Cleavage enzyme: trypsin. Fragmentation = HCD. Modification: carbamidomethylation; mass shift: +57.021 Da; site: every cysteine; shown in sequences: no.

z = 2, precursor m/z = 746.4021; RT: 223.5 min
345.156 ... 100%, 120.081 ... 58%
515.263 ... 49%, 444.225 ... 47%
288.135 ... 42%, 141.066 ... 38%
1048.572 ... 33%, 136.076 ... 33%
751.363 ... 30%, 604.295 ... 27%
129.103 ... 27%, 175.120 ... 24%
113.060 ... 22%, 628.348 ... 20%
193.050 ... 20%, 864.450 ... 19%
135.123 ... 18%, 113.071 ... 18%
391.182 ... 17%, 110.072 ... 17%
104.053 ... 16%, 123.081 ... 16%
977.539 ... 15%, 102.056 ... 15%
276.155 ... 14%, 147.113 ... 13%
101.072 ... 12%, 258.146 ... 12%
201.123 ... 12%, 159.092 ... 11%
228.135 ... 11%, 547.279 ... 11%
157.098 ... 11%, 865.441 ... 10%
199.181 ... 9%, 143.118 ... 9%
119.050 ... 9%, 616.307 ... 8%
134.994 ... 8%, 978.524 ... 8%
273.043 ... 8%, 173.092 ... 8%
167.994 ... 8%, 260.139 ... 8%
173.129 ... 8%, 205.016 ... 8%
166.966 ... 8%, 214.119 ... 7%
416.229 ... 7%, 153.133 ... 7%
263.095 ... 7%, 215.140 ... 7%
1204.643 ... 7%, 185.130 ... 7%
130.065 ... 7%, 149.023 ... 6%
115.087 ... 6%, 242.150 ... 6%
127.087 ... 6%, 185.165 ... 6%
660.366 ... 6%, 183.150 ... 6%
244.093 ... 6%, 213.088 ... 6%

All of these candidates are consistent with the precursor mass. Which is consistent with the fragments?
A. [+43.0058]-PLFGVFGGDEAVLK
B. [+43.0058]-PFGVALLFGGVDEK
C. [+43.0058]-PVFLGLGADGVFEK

The answer is [+43.0058]-PFGVALLFGGVDEK, option B. Ion types: b and y; matched: 2 for A, 15 for B and 3 for C.

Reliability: 0.90
Annotation: 102.056: imm. E; 113.071: a1; 120.081: imm. F; 129.103: y1-H2O; 141.066: b1; 147.113: y1; 157.098: int GV; 185.130: int AL; 214.119: int GGV; 228.135: int GVA; 258.146: y2-H2O; 260.139: a2; 276.155: y2; 288.135: b2; 345.156: b3; 391.182: y3; 416.229: a4; 444.225: b4; 515.263: b5; 547.279: y5; 604.295: y6; 628.348: b6; 751.363: y7; 864.450: y8; 977.539: y9; 1048.572: y10